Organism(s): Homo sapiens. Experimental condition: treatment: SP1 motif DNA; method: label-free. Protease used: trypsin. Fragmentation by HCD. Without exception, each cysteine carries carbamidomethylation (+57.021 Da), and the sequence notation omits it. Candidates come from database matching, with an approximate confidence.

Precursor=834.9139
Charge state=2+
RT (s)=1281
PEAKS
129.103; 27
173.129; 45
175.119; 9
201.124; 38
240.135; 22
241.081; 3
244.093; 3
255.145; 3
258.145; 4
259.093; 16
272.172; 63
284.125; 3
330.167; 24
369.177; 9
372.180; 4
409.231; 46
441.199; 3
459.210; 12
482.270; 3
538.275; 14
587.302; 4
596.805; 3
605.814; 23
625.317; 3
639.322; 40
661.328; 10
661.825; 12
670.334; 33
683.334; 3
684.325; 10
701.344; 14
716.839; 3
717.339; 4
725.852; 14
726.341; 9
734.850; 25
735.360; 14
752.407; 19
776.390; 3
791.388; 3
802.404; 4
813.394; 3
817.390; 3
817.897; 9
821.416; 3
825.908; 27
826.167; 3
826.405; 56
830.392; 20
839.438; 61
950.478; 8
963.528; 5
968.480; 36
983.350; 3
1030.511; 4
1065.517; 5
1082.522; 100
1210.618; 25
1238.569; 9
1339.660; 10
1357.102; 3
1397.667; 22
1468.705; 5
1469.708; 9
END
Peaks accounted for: 175.12 y1 +R, 272.17 y2 +P, 409.23 y3 +H, 538.28 y4 +E, 639.32 y5 +T, 752.41 y6 +L, 839.44 y7 +S, 968.48 y8 +E, 1082.52 y9 +N, 1210.62 y10 +K, 605.81 y10 2+, 1339.66 y11 +E, 670.33 y11 2+, 1468.71 y12 +E, 734.85 y12 2+, 201.12 b2 +SL, 330.17 b3 +E, 459.21 b4 +E, 587.30 b5 +K, 701.34 b6 +N, 830.39 b7 +E, 1030.51 b9 +SL, 1397.67 b12 +TEH, 255.15 y2-NH3, 950.48 y8-H2O, 596.81 y10-H2O 2+, 661.33 y11-H2O 2+, 661.83 y11-NH3 2+, 725.85 y12-H2O 2+, 726.34 y12-NH3 2+, 441.20 b4-H2O, 683.33 b6-H2O, 684.33 b6-NH3, 173.13 a2, 825.91 prec-H2O 2+, 826.41 prec-NH3 2+, 240.14 internal EK-H2O, 241.08 internal EE-H2O, 244.09 internal NE, 258.15 internal EK, 259.09 internal EE, 372.18 internal LEE, 1469.71 y12 13C
Call: SLEEKNESLTEHPR (99%)
Modifications: none
Molecular formula: C69H113N21O27
Precursor error: +1.1 ppm
Protein match: Protein SCAF11 (SCAF11, Q99590)
Position in protein: 680-693